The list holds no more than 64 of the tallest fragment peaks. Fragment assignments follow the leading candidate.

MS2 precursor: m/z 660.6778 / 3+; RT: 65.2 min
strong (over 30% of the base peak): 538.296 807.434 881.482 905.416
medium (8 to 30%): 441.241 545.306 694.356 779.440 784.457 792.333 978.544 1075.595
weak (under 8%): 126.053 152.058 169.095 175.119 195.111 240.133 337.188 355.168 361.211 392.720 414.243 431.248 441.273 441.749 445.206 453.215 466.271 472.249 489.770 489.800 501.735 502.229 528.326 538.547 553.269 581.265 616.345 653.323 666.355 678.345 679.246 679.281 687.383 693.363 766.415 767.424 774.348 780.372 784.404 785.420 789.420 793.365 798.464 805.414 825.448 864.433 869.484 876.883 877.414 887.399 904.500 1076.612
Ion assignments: [(175.119, "y1 +R"), (545.306, "y5"), (616.345, "y6 +A"), (687.383, "y7 +A"), (392.720, "y8^2+ +P"), (881.482, "y9 +P"), (441.241, "y9^2+"), (978.544, "y10 +P"), (489.770, "y10^2+"), (1075.595, "y11 +P"), (538.296, "y11^2+"), (679.246, "b5"), (792.333, "b6 +L"), (905.416, "b7 +L"), (453.215, "b7^2+"), (501.735, "b8^2+ +P"), (766.415, "y8-18"), (355.168, "b3-98"), (581.265, "b5-98"), (694.356, "b6-98"), (807.434, "b7-98"), (887.399, "b7-18"), (904.500, "b8-98"), (877.414, "a7"), (240.133, "internal-PAA"), (337.188, "internal-PPAA"), (767.424, "y8-18 13C")]
Peptide call: S[Phospho]REPELLPPPPAAPSSVR [0.99]
Chemical formula: C84H139N24O29P
Monoisotopic mass: 1978.9877 Da
Cleavages seen: 10 of 17
Protein: Luc7-like protein (CHLRE_14g621300v5, A0A2K3CY04)
Organism: Chlamydomonas reinhardtii
Order not fixed by the main ion series: S1-E5, P14-V17

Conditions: Organism(s): Chlamydomonas reinhardtii. Cell lysis, methanol-chloroform precipitation, trypsin digestion, C18 cleanup, Fe-IMAC phosphopeptide enrichment, nanoUPLC C18 separation, TripleTOF 5600, label-free. The proteins had been digested by trypsin. What were the spectra measured on? TripleTOF 5600.